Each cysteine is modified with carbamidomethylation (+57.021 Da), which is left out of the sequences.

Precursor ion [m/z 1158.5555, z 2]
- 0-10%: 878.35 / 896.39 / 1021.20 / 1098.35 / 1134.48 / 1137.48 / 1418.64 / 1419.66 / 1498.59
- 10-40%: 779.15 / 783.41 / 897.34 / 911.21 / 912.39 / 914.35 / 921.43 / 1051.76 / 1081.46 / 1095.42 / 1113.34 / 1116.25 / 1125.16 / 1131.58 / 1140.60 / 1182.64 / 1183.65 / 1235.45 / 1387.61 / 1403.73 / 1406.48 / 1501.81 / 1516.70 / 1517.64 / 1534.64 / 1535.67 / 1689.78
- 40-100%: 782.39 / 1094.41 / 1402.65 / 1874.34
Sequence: SGMGYMSTVGYTGIEPGIKDPR (confidence 0.90)
Monoisotopic mass: 2315.0926 Da | Share of listed intensity explained: 59% | Backbone bonds with an ion: 8 of 21 | Precursor neutral mass: 2315.096 Da
Interpreted peaks: 782.39 y7; 1402.65 y13; 911.21 y17++; 1534.64 b15; 783.41 y7 isotope; 1403.73 y13 isotope; 1182.64 y11; 1081.46 y10; 1689.78 y16; 1501.81 y14; 1535.67 b15 isotope; 1183.65 y11 isotope; 1235.45 b12; 914.35 b9; 897.34 b9-NH3; 1387.61 b14-H2O; 1134.48 b11; 896.39 b9-H2O; 1021.20 y19++

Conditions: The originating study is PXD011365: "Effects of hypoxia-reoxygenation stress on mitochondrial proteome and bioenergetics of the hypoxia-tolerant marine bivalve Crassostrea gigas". The sample material stems from Magallana gigas. Conditions of this sample: material: gill mitochondria; extract: phosphoprotein-enriched mitochondrial proteins. The protease here was trypsin. Fragment masses are of low resolution, good to about 0.5 m/z.